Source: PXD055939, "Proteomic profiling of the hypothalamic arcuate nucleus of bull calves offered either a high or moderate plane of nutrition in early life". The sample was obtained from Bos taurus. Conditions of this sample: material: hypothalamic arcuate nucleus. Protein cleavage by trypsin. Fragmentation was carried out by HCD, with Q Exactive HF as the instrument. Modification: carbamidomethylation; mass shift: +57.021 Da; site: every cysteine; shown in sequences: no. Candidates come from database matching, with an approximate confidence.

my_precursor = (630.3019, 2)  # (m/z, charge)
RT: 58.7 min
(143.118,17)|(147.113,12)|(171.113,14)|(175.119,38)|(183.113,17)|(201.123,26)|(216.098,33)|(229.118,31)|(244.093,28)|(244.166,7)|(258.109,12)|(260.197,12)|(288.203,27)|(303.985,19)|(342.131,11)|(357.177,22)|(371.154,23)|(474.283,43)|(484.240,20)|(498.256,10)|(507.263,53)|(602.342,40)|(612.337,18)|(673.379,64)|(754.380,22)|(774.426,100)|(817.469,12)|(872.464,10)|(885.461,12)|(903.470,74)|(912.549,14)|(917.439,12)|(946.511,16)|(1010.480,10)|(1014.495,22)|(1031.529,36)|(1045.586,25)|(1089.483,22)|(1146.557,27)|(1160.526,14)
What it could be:
1) VAGDYPFEAYK - high
PTMs: none
Theoretical neutral mass: 1258.5870 Da
Precursor error: +1.8 ppm
Intensity explained: 11%
Cleavages seen: 5 of 10
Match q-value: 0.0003
Protein match: Ubiquitin-like modifier-activating enzyme 6 (UBA6, A4FV03)
Residues whose order the peaks leave open: G3-D4, P6-Y10
Fragment matches:
(143.118,17) = a2|(147.113,12) = y1|(171.113,14) = b2|(175.119,38) = ?|(183.113,17) = ?|(201.123,26) = ?|(216.098,33) = ?|(229.118,31) = ?|(244.093,28) = ?|(244.166,7) = ?|(258.109,12) = ?|(260.197,12) = ?|(288.203,27) = ?|(303.985,19) = ?|(342.131,11) = ?|(357.177,22) = ?|(371.154,23) = ?|(474.283,43) = ?|(484.240,20) = ?|(498.256,10) = ?|(507.263,53) = ?|(602.342,40) = ?|(612.337,18) = ?|(673.379,64) = ?|(754.380,22) = y6|(774.426,100) = ?|(817.469,12) = ?|(872.464,10) = ?|(885.461,12) = ?|(903.470,74) = ?|(912.549,14) = ?|(917.439,12) = y7|(946.511,16) = ?|(1010.480,10) = ?|(1014.495,22) = ?|(1031.529,36) = ?|(1045.586,25) = ?|(1089.483,22) = y9|(1146.557,27) = ?|(1160.526,14) = y10
Probably mixed in: LDQETAQWLR/2 at m/z 630.32, with y1 175.119, b2 229.118, y2 288.203, b3 357.177, y3 474.283, y4 602.342, y5 673.379, y6 774.426, y7 903.470, y8 1031.529, y9 1146.557